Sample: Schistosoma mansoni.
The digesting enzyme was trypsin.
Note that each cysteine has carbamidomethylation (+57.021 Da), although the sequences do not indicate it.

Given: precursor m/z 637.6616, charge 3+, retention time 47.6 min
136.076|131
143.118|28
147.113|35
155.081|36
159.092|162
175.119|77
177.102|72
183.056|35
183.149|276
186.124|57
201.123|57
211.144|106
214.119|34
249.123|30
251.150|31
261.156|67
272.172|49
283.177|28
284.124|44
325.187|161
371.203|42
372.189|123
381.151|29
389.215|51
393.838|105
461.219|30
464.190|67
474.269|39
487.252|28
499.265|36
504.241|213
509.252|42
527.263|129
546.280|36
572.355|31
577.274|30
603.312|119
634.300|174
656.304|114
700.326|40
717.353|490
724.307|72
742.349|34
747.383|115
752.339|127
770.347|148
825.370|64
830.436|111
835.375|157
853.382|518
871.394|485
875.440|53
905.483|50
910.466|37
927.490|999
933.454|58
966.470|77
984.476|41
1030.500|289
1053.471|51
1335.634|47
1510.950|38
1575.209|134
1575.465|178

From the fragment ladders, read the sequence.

The neutral mass of the precursor (m/z 637.6616, 3+) is 1909.963 Da.

y ladder (C-terminus first), start = water + proton (19.018):
y1 147.113: +128.095 = K
y2 261.156: +114.043 = N
y3 389.215: +128.059 = Q
y4 504.241: +115.026 = D
y5 603.312: +99.071 = V
y6 717.353: +114.041 = N
y7 830.436: +113.083 = L/I
y8 927.490: +97.054 = P
From the final y ion to the full peptide (MH+): 983.48 = residues not identified by this step

Series: b; read from: N-terminus; start: a proton (1.007):
b? 527.263: +526.256 = residues not identified by this step
b? 656.304: +129.041 = E
b? 770.347: +114.043 = N
b? 871.394: +101.047 = T
b? 984.476: +113.082 = L/I

Putting the steps together: [526.256 Da]ENTLPLNVDQNK. This is not a full sequence. Mass does not tell L from I, so L stands for either.

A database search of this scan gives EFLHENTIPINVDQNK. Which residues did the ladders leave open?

526.256 = EFLH (calculated 526.254)
Peptide mass: 1909.953 Da (calculated).

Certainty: confident, 99%
Peak identities:
y8+ 927.49
b7-H2O+ 853.38
y6+ 717.35
b7+ 871.39
int(IP-CO) 183.15
y4+ 504.24
int(PIN) 325.19
b6+ 770.35
b4+ 527.26
b6-H2O+ 752.34
b3-H2O+ 372.19
y5+ 603.31
b5+ 656.30
y7+ 830.44
int(IP) 211.14
b8-H2O+ 966.47
y2+ 261.16
int(NV-CO) 186.12
y3+ 389.22
b4-H2O+ 509.25
y3-H2O+ 371.20
b8+ 984.48
y6-NH3+ 700.33
y8-NH3+ 910.47
a4+ 499.27
y1+ 147.11
int(NV) 214.12
a6+ 742.35
int(LH) 251.15
a2+ 249.12
int(HEN) 381.15